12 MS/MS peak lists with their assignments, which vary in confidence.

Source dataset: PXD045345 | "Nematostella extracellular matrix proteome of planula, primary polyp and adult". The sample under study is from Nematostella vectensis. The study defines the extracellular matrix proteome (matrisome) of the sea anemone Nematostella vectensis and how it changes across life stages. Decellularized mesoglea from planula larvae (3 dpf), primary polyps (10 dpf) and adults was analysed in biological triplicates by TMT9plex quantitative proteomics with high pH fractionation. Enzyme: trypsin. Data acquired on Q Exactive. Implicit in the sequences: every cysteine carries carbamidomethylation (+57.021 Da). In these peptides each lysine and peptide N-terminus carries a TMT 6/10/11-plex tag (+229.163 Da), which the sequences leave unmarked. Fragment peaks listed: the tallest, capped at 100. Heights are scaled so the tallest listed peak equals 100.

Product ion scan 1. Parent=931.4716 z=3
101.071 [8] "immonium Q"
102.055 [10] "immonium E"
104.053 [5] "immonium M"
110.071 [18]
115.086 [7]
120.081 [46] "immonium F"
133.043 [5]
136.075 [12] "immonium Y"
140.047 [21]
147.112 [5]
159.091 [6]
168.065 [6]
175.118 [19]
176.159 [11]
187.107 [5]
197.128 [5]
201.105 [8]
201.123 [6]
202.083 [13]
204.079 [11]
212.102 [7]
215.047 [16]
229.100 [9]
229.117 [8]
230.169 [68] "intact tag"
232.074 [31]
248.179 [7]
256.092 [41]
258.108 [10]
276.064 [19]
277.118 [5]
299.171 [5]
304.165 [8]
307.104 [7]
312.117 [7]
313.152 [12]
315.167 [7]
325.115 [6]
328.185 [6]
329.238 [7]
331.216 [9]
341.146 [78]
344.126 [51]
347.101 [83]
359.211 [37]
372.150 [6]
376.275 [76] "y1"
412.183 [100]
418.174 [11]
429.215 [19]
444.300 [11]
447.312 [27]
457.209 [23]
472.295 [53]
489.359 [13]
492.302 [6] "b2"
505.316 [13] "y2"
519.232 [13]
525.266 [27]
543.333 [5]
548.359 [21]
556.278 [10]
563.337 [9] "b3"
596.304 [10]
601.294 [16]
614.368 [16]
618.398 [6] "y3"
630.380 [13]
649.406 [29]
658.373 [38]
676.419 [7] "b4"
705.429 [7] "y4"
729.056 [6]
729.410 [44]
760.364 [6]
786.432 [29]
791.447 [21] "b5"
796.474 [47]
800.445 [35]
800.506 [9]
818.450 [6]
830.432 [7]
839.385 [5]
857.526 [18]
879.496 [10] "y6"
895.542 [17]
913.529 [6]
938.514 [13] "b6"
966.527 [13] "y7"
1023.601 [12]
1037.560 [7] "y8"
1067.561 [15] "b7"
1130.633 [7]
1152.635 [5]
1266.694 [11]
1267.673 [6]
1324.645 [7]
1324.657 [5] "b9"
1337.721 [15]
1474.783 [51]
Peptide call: YVALDFEQEMQTAASSSSIEK - tentative; alternatively YVALDFEQEMQTAASSSSLEK - tentative
The sequence fits with Ile and with Leu.

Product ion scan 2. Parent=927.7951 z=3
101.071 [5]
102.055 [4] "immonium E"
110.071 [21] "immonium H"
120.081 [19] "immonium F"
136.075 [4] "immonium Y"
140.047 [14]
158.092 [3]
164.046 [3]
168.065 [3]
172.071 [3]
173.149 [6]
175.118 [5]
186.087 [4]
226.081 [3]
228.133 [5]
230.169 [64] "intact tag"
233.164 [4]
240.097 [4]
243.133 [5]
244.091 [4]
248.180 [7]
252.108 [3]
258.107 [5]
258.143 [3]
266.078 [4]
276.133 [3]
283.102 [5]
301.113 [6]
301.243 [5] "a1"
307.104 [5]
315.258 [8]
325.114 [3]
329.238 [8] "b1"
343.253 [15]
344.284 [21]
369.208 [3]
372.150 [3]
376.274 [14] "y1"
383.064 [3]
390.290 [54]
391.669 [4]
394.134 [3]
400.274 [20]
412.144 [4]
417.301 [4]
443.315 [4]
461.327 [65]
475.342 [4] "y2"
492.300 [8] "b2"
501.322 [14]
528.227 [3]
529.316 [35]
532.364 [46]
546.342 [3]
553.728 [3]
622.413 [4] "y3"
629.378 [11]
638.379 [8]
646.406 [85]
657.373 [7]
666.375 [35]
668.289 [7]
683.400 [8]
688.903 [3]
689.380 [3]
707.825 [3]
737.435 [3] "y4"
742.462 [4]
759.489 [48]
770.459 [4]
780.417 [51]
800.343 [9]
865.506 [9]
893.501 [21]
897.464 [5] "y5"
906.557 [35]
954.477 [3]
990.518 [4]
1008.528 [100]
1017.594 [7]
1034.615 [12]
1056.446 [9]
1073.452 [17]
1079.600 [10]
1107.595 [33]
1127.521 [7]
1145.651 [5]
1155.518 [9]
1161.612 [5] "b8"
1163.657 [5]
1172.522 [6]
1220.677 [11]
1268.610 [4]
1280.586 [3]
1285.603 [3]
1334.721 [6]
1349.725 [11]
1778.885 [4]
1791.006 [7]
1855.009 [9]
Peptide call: VYPWGTVEVENENHCDFVK with an M+1 precursor - tentative; alternatively VYPWGTVEVEN[Deamidated]ENHCDFVK - speculative; alternatively VYPWGTVEVENEN[Deamidated]HCDFVK - speculative
The 1 Da shift has two readings: isotope or deamidation.

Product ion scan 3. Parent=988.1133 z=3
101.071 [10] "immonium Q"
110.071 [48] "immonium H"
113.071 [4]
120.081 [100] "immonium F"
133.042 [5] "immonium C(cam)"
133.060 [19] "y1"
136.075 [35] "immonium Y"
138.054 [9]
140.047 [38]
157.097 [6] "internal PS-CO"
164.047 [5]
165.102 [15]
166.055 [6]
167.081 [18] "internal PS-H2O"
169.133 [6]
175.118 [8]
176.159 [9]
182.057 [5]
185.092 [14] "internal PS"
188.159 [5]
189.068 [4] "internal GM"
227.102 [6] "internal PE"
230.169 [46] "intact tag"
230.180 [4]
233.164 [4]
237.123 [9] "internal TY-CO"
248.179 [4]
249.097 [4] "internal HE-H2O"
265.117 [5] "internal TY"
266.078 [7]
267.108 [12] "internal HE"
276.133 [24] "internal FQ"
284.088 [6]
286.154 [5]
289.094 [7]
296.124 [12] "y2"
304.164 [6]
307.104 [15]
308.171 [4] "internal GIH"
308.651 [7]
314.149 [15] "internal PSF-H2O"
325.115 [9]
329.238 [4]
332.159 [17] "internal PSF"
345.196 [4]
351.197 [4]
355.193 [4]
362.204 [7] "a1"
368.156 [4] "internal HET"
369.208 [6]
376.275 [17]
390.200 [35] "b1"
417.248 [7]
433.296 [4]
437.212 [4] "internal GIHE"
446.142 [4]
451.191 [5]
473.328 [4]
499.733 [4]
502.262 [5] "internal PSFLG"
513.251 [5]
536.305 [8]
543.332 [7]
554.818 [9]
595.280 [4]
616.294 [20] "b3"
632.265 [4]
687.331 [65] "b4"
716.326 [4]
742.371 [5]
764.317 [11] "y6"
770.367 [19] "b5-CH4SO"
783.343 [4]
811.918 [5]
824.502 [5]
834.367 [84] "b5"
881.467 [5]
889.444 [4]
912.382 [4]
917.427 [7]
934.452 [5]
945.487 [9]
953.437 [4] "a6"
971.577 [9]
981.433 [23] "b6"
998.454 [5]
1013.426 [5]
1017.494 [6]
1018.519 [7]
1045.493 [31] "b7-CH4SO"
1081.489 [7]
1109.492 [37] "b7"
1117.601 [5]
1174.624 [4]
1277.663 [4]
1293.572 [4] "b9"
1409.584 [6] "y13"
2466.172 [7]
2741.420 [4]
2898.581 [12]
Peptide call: CPEAM[Oxidation]FQPSFLGMESAGIHETTYN - good

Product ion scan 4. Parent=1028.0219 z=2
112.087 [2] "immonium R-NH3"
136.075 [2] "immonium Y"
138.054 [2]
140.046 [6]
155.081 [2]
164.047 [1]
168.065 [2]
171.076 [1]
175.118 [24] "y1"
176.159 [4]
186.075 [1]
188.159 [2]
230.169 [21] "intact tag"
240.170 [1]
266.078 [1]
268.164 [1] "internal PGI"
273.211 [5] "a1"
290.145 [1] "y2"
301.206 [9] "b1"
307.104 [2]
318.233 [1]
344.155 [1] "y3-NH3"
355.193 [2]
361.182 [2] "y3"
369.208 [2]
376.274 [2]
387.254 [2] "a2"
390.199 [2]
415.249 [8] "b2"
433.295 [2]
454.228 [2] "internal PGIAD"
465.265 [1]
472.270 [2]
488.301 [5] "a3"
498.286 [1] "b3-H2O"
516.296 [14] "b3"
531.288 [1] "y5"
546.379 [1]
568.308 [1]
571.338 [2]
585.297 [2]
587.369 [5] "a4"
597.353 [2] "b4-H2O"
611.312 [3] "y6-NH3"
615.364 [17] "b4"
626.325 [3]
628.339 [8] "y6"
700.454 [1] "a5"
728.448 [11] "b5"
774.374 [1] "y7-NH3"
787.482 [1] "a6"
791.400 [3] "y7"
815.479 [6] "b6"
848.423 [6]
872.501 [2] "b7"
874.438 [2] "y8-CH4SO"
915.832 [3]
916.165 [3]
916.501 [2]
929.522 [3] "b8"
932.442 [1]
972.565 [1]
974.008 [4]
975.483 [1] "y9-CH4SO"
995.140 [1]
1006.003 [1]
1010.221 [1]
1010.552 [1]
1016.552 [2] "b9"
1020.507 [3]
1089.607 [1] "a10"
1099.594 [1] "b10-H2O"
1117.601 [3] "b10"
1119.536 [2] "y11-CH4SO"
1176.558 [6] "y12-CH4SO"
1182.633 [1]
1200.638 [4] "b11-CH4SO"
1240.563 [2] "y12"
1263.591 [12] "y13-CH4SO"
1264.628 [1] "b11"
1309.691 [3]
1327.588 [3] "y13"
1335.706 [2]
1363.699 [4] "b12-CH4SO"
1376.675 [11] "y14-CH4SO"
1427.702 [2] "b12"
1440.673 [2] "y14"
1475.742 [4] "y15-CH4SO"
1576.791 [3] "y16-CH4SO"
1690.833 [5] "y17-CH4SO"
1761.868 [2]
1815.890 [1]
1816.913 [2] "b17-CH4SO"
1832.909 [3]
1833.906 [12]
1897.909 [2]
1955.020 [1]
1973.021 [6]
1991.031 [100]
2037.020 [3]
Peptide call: ANTVLSGGSTM[Oxidation]YPGIADR - firm

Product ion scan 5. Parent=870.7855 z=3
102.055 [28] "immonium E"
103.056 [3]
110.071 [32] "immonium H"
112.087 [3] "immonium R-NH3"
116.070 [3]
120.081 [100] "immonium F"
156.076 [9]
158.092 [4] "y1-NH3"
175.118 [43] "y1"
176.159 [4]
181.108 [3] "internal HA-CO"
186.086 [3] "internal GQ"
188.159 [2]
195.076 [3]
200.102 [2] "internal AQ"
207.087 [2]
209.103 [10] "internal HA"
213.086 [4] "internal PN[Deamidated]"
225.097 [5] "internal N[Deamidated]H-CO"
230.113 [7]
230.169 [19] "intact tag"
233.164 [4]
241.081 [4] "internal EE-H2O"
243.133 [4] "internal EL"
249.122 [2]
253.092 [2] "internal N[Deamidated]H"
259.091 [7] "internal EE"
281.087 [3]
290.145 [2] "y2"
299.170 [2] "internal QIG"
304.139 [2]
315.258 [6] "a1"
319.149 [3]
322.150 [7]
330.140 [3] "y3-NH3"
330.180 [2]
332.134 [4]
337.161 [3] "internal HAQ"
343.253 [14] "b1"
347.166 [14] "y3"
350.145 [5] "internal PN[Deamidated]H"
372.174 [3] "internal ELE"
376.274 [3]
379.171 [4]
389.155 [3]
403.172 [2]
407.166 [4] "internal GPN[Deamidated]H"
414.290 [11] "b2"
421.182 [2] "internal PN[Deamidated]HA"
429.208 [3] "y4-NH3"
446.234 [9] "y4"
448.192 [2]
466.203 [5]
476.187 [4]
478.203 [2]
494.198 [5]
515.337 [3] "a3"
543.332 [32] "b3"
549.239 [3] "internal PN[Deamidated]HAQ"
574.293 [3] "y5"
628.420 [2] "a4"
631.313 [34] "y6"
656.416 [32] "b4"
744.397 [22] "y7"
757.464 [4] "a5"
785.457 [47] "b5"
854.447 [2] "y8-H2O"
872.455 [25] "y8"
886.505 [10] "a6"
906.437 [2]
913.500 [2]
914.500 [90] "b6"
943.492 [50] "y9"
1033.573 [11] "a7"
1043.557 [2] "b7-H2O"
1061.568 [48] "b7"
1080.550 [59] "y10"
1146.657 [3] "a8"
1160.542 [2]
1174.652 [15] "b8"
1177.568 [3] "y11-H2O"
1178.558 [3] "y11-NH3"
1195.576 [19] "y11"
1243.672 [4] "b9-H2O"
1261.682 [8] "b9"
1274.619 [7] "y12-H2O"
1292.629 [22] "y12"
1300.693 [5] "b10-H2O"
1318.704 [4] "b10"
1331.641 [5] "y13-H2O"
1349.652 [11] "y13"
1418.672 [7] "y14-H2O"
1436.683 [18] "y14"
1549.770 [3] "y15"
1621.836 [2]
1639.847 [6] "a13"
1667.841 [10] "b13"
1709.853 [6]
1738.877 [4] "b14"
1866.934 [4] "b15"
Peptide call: LAELEEFISGPN[Deamidated]HAQIGQVGDR - firm

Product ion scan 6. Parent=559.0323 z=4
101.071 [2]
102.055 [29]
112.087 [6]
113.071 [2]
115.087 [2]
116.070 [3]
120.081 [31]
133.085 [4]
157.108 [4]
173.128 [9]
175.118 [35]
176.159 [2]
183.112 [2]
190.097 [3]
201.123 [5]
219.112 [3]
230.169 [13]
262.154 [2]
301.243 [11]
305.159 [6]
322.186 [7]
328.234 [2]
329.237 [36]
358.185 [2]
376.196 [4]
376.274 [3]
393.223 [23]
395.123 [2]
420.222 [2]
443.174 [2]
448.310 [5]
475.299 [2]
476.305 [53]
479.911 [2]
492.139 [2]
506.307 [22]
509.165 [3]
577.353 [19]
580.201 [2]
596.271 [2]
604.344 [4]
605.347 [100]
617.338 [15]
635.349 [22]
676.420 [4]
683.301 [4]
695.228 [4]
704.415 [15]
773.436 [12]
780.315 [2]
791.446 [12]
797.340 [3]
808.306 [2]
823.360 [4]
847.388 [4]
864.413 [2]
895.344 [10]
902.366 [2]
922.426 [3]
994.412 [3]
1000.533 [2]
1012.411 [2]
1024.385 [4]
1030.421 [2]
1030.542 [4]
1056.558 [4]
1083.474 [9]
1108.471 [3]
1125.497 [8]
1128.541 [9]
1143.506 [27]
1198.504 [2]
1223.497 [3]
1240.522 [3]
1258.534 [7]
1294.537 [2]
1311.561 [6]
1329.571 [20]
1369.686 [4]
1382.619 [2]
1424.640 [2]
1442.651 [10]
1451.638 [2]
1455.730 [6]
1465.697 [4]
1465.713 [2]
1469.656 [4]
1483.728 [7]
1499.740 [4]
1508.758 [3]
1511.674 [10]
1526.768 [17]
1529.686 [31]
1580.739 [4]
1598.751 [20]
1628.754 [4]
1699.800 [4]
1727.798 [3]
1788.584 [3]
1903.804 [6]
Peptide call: unknown

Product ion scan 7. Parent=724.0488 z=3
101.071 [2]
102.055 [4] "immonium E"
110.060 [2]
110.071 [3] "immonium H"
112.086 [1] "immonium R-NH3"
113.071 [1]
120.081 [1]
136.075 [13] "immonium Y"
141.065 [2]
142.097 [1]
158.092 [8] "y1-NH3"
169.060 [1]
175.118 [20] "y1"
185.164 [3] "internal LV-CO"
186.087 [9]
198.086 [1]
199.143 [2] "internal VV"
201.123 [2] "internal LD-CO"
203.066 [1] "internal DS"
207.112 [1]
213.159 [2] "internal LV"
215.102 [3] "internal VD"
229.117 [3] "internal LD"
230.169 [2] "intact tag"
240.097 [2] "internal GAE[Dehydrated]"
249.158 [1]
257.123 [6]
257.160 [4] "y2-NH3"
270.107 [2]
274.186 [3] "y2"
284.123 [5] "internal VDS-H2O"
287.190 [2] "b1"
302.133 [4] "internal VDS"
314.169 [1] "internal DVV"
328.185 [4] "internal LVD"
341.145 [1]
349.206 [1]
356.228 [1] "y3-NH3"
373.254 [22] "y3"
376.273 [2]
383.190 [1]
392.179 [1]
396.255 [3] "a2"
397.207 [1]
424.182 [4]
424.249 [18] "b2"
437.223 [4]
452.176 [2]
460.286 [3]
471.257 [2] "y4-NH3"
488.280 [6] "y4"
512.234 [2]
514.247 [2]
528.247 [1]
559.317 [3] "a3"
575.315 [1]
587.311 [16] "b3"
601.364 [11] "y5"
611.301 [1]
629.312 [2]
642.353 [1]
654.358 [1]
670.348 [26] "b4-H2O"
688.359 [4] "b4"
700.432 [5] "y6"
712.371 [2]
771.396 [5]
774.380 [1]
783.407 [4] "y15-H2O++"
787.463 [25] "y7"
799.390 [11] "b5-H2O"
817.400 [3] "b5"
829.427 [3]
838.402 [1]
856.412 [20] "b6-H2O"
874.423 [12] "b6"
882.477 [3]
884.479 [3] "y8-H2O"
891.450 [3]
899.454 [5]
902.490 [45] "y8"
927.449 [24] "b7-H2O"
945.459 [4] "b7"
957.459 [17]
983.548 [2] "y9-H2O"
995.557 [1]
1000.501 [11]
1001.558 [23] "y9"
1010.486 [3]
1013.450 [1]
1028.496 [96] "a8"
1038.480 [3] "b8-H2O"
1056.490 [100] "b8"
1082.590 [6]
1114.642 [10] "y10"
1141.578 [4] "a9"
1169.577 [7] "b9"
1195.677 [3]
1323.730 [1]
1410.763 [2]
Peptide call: GHYTEGAE[Dehydrated]LVDSVLDVVR - fair; alternatively GHYTE[Dehydrated]GAELVDSVLDVVR - speculative
Positional isomers that this scan does not fully resolve.

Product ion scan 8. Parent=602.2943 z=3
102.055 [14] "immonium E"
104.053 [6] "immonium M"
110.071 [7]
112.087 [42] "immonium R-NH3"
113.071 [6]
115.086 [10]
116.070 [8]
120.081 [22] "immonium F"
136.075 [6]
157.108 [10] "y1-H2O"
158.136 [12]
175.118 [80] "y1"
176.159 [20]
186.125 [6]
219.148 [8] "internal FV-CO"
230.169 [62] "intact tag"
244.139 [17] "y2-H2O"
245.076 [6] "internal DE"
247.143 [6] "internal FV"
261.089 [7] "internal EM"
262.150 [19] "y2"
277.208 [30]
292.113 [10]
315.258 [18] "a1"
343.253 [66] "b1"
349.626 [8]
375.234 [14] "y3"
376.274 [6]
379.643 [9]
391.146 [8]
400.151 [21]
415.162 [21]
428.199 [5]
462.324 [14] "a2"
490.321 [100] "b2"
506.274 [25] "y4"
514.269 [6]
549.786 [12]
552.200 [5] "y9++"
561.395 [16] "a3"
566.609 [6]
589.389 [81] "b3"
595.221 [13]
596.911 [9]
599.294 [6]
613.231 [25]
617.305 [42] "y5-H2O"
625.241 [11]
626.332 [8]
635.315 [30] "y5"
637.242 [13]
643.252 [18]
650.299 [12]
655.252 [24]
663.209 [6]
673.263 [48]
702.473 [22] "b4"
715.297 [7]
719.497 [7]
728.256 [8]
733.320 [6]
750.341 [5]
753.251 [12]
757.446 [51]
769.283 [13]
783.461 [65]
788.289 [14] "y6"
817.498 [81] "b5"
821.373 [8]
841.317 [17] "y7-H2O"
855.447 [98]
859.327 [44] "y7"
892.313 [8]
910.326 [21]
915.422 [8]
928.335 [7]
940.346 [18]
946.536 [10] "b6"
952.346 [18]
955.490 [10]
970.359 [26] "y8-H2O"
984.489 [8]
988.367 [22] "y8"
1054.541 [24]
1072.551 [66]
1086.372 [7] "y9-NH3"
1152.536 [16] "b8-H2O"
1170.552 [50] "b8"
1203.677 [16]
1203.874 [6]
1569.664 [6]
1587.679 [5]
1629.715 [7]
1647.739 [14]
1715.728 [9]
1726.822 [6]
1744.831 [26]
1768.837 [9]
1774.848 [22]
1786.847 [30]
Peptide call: LFVLDEADEMLSR + a calcium ion in place of two protons (+37.947 Da) (site open) - good

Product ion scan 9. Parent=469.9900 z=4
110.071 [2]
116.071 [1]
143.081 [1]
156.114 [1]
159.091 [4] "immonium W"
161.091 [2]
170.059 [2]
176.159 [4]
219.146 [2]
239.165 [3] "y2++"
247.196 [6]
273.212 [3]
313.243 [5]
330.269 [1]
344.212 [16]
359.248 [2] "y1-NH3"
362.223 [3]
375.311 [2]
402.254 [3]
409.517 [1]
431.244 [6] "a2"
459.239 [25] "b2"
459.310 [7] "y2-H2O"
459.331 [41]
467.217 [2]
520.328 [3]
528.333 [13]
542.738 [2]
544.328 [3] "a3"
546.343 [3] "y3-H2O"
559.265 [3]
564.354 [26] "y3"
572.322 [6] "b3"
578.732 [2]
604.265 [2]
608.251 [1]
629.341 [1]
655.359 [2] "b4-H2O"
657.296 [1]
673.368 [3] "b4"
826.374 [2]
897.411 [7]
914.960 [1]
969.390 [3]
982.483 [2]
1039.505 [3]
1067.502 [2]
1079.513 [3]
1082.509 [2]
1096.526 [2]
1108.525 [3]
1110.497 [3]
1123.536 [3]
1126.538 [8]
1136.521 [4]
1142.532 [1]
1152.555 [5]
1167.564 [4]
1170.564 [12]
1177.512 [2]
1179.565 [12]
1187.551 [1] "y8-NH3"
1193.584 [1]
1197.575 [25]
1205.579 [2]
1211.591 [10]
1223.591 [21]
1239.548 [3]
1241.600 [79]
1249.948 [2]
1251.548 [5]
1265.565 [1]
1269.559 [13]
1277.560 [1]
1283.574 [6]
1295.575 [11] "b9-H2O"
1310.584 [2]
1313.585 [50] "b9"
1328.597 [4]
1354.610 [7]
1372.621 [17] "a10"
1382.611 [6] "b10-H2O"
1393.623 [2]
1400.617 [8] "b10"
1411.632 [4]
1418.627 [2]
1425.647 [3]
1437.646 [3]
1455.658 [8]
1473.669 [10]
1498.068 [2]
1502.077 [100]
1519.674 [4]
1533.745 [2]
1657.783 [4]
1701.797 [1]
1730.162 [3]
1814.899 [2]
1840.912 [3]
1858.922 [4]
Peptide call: DNLTLWTSDSTK with a calcium ion in place of two protons (+37.947 Da); the site is not settled - tentative

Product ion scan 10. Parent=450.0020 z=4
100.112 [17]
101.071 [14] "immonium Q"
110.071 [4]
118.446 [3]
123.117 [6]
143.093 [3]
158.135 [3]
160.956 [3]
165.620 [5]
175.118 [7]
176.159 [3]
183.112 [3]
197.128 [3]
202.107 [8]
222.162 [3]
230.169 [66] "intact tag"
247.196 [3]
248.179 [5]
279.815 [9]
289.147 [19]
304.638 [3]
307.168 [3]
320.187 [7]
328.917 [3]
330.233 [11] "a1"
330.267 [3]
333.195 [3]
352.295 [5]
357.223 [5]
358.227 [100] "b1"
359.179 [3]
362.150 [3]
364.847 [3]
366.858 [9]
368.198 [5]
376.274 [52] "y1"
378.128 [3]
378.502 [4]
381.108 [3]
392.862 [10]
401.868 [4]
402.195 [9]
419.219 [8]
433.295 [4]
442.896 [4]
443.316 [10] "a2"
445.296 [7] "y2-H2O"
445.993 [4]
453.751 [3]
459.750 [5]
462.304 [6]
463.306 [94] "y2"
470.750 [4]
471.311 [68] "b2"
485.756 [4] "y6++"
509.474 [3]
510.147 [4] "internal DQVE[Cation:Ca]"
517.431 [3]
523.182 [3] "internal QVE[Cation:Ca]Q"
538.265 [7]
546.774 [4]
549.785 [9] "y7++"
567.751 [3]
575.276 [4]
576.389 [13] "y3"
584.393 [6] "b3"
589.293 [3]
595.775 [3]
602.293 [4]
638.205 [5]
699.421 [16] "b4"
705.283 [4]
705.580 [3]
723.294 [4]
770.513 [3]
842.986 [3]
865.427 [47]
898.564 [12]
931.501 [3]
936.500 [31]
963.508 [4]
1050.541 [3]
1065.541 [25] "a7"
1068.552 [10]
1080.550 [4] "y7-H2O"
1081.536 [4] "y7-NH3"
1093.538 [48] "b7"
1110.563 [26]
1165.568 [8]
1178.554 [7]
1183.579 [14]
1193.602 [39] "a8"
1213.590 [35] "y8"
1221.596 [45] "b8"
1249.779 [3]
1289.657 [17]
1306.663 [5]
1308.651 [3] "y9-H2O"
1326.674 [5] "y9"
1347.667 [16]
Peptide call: QLLDQVEQISK and a calcium ion in place of two protons (+37.947 Da), position not fixed by the fragments - good

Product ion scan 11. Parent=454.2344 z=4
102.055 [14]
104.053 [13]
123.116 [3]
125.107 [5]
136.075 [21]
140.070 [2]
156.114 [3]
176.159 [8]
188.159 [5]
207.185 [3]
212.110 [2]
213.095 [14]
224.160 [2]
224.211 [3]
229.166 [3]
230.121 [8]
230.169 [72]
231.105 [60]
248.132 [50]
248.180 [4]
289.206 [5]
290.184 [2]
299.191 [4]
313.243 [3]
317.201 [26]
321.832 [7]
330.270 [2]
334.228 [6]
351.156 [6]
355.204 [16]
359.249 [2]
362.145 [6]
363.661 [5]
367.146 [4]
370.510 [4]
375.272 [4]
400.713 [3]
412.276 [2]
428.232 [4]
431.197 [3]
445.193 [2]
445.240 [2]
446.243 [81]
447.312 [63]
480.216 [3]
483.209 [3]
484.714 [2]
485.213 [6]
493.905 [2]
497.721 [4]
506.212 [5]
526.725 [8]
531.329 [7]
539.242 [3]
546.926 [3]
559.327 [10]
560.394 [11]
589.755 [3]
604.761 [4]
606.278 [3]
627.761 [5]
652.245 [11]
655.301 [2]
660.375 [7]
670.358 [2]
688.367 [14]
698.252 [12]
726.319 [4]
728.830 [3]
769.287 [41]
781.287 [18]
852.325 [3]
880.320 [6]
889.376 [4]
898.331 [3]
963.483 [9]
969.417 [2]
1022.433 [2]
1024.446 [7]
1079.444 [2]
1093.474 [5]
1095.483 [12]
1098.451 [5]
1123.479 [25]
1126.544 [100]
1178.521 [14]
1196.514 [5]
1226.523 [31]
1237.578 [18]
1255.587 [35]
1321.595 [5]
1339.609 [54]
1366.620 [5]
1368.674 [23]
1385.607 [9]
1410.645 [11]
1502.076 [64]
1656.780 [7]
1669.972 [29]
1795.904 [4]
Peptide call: no reliable match

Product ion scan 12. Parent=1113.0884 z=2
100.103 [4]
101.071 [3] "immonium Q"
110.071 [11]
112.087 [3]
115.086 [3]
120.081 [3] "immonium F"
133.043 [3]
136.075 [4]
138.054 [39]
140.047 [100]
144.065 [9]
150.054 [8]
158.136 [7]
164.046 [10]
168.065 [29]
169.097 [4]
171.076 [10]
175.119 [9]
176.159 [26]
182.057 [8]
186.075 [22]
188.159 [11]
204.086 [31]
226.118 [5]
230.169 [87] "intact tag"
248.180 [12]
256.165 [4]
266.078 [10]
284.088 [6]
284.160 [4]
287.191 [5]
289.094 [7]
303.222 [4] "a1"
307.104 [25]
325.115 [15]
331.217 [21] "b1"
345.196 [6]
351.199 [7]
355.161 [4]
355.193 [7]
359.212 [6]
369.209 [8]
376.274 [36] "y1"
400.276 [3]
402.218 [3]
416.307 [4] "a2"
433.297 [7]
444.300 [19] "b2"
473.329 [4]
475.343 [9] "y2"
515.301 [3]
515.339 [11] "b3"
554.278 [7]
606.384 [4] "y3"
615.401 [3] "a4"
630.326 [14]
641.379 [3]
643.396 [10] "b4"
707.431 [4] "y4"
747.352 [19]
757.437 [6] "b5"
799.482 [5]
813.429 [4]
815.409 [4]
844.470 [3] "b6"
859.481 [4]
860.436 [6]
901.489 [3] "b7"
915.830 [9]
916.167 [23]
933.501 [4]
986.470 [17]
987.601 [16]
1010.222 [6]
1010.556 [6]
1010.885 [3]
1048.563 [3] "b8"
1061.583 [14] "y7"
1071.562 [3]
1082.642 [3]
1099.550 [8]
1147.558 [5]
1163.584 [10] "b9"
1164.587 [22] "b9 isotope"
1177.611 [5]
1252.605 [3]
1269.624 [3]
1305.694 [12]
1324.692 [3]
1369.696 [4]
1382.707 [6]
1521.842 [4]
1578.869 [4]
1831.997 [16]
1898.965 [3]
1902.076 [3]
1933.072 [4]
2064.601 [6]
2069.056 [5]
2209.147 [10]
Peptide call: TLAQNSGFDPQETMVK with an M+1 precursor - firm